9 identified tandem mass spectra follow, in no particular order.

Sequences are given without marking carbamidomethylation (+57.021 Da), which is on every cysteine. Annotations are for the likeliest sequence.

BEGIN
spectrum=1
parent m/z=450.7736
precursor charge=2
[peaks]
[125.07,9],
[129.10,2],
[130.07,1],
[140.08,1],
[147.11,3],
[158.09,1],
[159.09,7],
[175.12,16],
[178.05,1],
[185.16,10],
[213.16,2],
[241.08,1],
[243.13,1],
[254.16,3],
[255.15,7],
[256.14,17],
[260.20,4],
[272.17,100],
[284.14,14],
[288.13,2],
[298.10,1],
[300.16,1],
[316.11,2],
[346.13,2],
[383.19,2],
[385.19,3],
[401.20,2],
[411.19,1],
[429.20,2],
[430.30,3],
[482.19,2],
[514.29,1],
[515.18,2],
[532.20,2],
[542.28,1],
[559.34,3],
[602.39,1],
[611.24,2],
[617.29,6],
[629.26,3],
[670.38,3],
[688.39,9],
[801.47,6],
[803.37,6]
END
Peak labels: y1 = 147.11, y2 = 260.20, y4 = 430.30, y5 = 559.34, y6 = 688.39, y7 = 801.47, b2 = 213.16, y1-18 = 129.10, y6-18 = 670.38, a2 = 185.16
Putative peptide: VLEEGLLK
Match confidence: 99%
Next best: none close
Mods: none | Precursor mass error: -0.2 ppm | Order taken from the database: G5-L6

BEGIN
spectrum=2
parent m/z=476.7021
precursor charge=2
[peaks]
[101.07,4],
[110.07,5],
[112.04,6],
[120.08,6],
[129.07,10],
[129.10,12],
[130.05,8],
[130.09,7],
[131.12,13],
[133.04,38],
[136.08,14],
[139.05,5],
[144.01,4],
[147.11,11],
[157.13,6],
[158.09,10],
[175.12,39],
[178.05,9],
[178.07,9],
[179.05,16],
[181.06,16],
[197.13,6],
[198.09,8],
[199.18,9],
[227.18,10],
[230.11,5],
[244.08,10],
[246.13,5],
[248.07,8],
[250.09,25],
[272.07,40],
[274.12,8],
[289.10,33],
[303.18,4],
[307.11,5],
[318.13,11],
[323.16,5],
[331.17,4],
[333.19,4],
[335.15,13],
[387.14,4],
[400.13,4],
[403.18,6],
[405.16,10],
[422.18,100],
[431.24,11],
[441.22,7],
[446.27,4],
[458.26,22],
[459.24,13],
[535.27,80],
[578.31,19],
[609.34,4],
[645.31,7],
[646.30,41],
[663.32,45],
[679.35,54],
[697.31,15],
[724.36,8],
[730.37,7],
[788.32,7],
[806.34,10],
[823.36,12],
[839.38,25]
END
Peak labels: y1 = 175.12, y2 = 335.15, y3 = 422.18, y4 = 535.27, y5 = 663.32, y6 = 823.36, b1 = 130.05, y1-17 = 158.09, y2-17 = 318.13, y3-17 = 405.16, y5-18 = 645.31, y5-17 = 646.30, y5-18^2 = 323.16, y6-17 = 806.34, y6-18^2 = 403.18, b2-18 = 272.07, b3-18 = 400.13, SC internal = 248.07, CQ internal = 289.10, imm. Q = 101.07, imm. C(cam) = 133.04
Putative peptide: [Acetyl]-SCQISCR
Match confidence: 99%
Next best: none close
Mods: acetylation on the N-terminus | Precursor mass error: -0.6 ppm | Order taken from the database: none

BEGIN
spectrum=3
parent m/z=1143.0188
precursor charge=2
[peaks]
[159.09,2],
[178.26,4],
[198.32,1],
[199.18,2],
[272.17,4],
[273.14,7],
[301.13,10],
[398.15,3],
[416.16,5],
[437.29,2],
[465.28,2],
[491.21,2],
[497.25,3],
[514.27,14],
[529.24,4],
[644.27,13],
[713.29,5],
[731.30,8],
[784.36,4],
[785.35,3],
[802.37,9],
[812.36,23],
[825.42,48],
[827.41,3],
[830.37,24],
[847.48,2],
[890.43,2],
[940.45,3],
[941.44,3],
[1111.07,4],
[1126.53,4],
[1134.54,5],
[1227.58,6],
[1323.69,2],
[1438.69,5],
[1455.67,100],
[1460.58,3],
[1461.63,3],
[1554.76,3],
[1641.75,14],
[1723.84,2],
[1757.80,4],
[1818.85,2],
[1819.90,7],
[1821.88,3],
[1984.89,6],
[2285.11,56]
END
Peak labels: y2 = 272.17, y4 = 514.27, y7 = 825.42, y8 = 940.45, y9 = 1126.53, y10 = 1227.58, y12 = 1455.67, y17 = 1984.89, b2 = 301.13, b3 = 416.16, b4 = 529.24, b5 = 644.27, b6 = 731.30, b7 = 830.37, y4-17 = 497.25, b3-18 = 398.15, b6-18 = 713.29, b7-18 = 812.36, a2 = 273.14, a7 = 802.37, imm. W = 159.09
Putative peptide: HYDLDSVPMTWDPVDQNPR
Match confidence: 99%
Next best: none close
Mods: none | Precursor mass error: +0.5 ppm | Order taken from the database: H1-Y2, P8-M9, P13-D15, Q16-N17, P18-R19

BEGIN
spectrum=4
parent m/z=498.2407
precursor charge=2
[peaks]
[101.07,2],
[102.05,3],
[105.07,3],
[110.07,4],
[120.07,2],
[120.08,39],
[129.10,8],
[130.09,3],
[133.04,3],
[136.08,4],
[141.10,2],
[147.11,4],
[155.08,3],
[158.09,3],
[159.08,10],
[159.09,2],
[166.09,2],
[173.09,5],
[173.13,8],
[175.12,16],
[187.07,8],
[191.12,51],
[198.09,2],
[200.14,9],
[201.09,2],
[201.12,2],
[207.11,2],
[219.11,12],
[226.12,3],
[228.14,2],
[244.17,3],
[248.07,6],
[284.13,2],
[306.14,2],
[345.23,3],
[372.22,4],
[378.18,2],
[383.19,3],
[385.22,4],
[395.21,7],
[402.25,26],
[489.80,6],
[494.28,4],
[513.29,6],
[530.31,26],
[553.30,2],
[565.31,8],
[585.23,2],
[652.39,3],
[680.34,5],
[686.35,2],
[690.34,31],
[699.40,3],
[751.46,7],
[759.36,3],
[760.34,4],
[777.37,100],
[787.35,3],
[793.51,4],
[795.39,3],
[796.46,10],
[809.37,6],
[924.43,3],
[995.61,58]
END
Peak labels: y1 = 175.12, y3 = 345.23, y4 = 402.25, y5 = 530.31, y6 = 690.34, y7 = 777.37, y8 = 924.43, b2 = 219.11, b3 = 306.14, y1-17 = 158.09, y4-17 = 385.22, y7-18 = 759.36, y7-17 = 760.34, a2 = 191.12, GGL internal = 228.14, SC internal = 248.07, imm. Q = 101.07, imm. F = 120.08, imm. C(cam) = 133.04
Putative peptide: AFSCQGGLR
Match confidence: 99%
Next best: none close
Mods: only the fixed ones | Precursor mass error: +1.4 ppm | Order taken from the database: G7-L8

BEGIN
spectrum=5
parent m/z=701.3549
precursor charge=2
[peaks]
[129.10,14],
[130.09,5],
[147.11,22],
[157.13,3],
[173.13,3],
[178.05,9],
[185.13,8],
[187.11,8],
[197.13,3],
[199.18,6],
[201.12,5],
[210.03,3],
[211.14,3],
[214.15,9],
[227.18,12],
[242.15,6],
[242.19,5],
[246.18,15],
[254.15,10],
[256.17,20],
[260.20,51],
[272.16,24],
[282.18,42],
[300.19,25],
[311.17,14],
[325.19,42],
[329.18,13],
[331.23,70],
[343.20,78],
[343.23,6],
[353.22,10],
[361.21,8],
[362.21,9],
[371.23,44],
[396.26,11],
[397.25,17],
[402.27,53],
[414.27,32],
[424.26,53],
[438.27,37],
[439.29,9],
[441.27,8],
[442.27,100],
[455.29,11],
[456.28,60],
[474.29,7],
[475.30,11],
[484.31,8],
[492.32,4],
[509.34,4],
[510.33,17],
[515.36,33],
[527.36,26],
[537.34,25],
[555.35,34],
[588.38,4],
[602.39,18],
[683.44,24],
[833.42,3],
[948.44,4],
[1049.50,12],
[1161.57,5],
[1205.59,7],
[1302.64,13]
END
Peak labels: y1 = 147.11, y7 = 833.42, y8 = 948.44, y9 = 1049.50, y11 = 1205.59, y12 = 1302.64, b2 = 197.13, b3 = 254.15, b4 = 353.22, y1-18 = 129.10, y1-17 = 130.09
Putative peptide: VPGVTDCVAEVQK
Match confidence: 85%
Next best: none close
Mods: only the fixed ones | Precursor mass error: -1.2 ppm | Order taken from the database: C7-Q12

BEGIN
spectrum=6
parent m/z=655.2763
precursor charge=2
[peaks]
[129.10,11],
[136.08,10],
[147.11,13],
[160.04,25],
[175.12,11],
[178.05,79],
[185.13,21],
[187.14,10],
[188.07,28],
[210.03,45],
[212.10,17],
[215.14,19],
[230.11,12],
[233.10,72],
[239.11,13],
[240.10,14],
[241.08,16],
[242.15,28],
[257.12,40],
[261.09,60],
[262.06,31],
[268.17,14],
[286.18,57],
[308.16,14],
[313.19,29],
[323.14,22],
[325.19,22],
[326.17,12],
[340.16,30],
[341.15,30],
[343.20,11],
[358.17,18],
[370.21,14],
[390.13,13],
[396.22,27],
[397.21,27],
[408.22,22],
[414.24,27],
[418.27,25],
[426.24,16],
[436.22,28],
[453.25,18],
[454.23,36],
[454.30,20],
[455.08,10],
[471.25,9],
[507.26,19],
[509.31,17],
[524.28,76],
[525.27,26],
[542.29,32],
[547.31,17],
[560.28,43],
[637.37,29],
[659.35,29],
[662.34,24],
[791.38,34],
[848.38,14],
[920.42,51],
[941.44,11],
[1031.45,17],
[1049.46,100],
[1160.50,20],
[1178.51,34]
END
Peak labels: y1 = 147.11, y4 = 418.27, y5 = 547.31, y6 = 662.34, y7 = 791.38, y8 = 920.42, y9 = 1049.46, y10 = 1178.51, b2 = 261.09, b3 = 390.13, y1-18 = 129.10, y9-18 = 1031.45, y10-18 = 1160.50, a2 = 233.10
Putative peptide: MEEEEDESALK
Match confidence: 99%
Next best: none close
Mods: none | Precursor mass error: -0.8 ppm | Order taken from the database: S8-L10

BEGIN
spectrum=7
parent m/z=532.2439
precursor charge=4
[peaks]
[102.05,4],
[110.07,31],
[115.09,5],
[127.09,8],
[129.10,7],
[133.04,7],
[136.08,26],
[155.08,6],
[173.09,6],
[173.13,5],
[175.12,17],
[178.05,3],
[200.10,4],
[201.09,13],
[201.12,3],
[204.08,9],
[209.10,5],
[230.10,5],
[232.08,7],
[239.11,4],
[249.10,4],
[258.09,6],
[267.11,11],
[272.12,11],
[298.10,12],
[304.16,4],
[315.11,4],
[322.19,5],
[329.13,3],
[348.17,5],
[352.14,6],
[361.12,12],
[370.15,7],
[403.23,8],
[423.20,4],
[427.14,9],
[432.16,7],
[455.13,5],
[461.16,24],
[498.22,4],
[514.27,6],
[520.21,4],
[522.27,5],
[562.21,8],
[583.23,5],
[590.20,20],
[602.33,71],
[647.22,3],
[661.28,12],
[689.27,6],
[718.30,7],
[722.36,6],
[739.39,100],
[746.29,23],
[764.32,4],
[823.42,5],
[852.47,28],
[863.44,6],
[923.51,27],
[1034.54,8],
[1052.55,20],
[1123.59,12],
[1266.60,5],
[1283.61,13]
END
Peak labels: y1 = 175.12, y2 = 304.16, y3 = 403.23, y5 = 602.33, y6 = 739.39, y7 = 852.47, y8 = 923.51, y9 = 1052.55, y10 = 1123.59, y11 = 1283.61, b3 = 461.16, b4 = 590.20, b5 = 689.27, b6 = 746.29, y6-17 = 722.36, y9-18 = 1034.54, y11-17 = 1266.60, a4 = 562.21, a5 = 661.28, a6 = 718.30, GP-28 internal = 127.09, GP internal = 155.08, AE-28 internal = 173.09, AQ internal = 200.10, AE internal = 201.09, CA-28 internal = 204.08, HA internal = 209.10, PC-28 internal = 230.10, CA internal = 232.08, HE-28 internal = 239.11, HE-18 internal = 249.10, PC internal = 258.09, HE internal = 267.11, AEA internal = 272.12, CH internal = 298.10, GPC internal = 315.11, ALH internal = 322.19, PCA internal = 329.13, CAE internal = 361.12, HEVG internal = 423.20, CHE internal = 427.14, CAEA internal = 432.16, imm. E = 102.05, imm. H = 110.07, imm. C(cam) = 133.04, imm. Y = 136.08
Putative peptide: YCHEVGPCAEALHAQVER
Match confidence: 99%
Next best: none close
Mods: only the fixed ones | Precursor mass error: -0.2 ppm | Order taken from the database: Y1-H3, A14-Q15

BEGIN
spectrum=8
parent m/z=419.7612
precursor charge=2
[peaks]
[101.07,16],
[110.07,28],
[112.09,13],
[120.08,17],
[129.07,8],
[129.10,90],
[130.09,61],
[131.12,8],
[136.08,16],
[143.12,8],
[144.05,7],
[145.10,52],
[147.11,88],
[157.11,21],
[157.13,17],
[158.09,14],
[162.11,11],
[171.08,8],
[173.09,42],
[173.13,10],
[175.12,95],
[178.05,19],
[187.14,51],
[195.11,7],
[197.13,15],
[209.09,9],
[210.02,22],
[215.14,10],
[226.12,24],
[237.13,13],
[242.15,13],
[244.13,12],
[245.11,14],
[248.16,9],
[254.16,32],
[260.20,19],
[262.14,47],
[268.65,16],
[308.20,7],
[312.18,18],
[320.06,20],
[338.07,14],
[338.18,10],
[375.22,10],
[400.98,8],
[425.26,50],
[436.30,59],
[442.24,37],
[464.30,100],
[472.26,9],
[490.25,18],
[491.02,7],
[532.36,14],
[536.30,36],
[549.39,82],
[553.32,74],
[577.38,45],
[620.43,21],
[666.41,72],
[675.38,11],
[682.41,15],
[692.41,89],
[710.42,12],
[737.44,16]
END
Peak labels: y1 = 147.11, y2 = 262.14, y3 = 375.22, y6 = 682.41, b2 = 254.16, b4 = 464.30, b5 = 577.38, b6 = 692.41, y1-18 = 129.10, y1-17 = 130.09, y2-18 = 244.13, y2-17 = 245.11, b2-17 = 237.13, b6-17 = 675.38, a4 = 436.30, a5 = 549.39, PPL internal = 308.20, imm. R-17 = 112.09
Putative peptide: RPPLLDK
Match confidence: 99%
Next best: none close
Mods: none | Precursor mass error: +0.7 ppm | Order taken from the database: P3-L4

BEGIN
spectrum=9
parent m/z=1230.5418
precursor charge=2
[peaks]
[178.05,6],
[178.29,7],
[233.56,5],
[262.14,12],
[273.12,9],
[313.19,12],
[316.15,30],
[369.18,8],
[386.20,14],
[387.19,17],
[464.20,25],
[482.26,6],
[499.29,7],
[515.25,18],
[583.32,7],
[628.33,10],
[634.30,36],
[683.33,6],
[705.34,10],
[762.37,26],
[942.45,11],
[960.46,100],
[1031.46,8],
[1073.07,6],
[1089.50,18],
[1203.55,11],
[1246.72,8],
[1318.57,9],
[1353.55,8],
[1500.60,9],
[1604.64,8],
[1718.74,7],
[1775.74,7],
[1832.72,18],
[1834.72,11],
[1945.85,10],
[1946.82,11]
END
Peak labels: y2 = 262.14, y4 = 464.20, y6 = 634.30, y7 = 705.34, y8 = 762.37, y10 = 960.46, y11 = 1089.50, y12 = 1203.55, y13 = 1318.57, y17 = 1604.64, y19 = 1718.74, y20 = 1775.74, y21 = 1832.72, y22 = 1945.85, b3 = 316.15, b4 = 387.19, b5 = 515.25, b6 = 628.33, b17 = 1500.60, y10-18 = 942.45, b4-18 = 369.18, b16-18 = 1353.55, LAQ internal = 313.19
Putative peptide: SDLAQLGGGGGGGDDNEPTGAGISDDK
Match confidence: 99%
Next best: none close
Mods: none | Precursor mass error: +0.2 ppm | Order taken from the database: S1-L3, G11-D14, P18-T19, G22-I23, S24-D25, D26-K27

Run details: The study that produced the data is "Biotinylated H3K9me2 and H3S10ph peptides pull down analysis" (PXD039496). The sample under study is from Mus musculus. The peptides result from digestion with trypsin. Spectrometer: Orbitrap Fusion Lumos. The software merged each recognised isotope cluster into one peak at charge 1.